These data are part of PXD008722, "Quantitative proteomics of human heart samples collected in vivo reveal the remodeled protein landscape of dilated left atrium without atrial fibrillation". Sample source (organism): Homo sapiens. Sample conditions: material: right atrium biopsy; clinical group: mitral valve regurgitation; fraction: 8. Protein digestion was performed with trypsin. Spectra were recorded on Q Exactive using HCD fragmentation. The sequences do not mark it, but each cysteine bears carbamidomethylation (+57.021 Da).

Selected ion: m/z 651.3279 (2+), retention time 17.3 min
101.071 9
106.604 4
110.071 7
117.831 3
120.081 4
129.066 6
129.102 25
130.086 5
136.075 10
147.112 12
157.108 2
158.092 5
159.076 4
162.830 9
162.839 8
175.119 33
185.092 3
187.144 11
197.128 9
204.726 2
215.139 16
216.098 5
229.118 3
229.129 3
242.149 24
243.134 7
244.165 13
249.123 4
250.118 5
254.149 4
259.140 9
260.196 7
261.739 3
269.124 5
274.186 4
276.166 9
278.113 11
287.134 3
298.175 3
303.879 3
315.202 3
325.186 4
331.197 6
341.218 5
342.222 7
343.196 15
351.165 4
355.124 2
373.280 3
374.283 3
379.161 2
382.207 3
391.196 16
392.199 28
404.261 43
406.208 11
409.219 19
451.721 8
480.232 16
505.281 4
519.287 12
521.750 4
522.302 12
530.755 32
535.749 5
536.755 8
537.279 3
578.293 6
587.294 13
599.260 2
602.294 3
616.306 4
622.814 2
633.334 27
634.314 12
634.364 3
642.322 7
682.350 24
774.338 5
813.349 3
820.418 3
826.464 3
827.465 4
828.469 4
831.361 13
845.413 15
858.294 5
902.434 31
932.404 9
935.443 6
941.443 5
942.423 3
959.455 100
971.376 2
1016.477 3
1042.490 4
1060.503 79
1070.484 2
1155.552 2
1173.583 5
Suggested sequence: GALTGGYYDTRK 0.99
Modified residues: none | Molecular formula: C57H88N16O19 | Theoretical neutral mass: 1300.6412 Da | Matched intensity: 59% | Backbone bonds with an ion: 10 of 11 | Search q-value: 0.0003
Matched peaks: y1 +K at 147.11 | y3 +TR at 404.26 | y4 +D at 519.29 | y5 +Y at 682.35 | y6 +Y at 845.41 | y7 +G at 902.43 | y7++ at 451.72 | y8 +G at 959.46 | y8++ at 480.23 | y9 +T at 1060.50 | y9++ at 530.76 | y10 +L at 1173.58 | y10++ at 587.29 | y11++ +A at 622.81 | b2 +GA at 129.07 | b3 +L at 242.15 | b4 +T at 343.20 | y1-H2O at 129.10 | y1-NH3 at 130.09 | y8-H2O at 941.44 | y8-NH3 at 942.42 | y9-H2O at 1042.49 | y9-H2O++ at 521.75 | y10-H2O++ at 578.29 | b4-H2O at 325.19 | b5-H2O at 382.21 | b7-H2O at 602.29 | a2 at 101.07 | a4 at 315.20 | prec-H2O++ at 642.32 | internal TG at 159.08 | internal LT-CO at 187.14 | internal LT-H2O at 197.13 | internal LT at 215.14 | internal TGG at 216.10 | internal GGY at 278.11 | internal TGGY at 379.16 | immonium Y at 136.08
Probable second peptide in the scan: NDHDGDGFISPK, 2+, precursor 651.29. Ions: y2 at 244.17 | y3 at 331.20 | y8 at 820.42 | b8 at 858.29 | y9 at 935.44 | b9 at 971.38